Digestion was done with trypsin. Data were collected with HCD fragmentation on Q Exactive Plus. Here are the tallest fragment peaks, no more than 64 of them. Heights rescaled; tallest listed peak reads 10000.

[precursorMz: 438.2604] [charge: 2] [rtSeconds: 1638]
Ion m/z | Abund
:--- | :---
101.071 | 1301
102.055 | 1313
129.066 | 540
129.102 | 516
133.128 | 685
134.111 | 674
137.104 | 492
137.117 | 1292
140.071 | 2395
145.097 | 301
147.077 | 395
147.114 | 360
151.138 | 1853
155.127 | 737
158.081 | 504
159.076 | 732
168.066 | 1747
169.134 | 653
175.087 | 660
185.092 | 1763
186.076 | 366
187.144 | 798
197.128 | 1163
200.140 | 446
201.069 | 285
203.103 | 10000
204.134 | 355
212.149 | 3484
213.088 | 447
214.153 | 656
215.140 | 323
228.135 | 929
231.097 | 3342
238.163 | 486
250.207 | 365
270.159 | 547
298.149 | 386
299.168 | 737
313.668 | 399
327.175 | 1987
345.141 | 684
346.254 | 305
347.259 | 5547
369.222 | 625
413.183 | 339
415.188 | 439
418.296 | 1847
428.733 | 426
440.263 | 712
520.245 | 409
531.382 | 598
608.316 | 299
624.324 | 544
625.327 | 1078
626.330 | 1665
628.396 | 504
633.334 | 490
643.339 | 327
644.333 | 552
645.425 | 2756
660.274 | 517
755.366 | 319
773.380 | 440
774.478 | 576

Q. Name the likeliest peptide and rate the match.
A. {"TENLAPVK[+4.0251]": 0.99}

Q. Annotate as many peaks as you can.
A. imm. E 102.055 | y1-H2O 133.128 | y1-NH3 134.111 | y1 151.138 | PV-CO internal 169.134 | PV internal 197.128 | NL-CO internal 200.140 | a2 203.103 | b2-H2O 213.088 | NL internal 228.135 | b2 231.097 | y2 250.207 | b3 345.141 | y3 347.259 | y4 418.296 | y5 531.382 | y6-NH3 628.396 | y6 645.425

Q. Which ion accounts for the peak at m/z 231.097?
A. The ion b2 gives the peak at m/z 231.097; it corresponds to the first 2 residues (TE), charge 1+.

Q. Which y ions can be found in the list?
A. y1, y2, y3, y4, y5 and y6.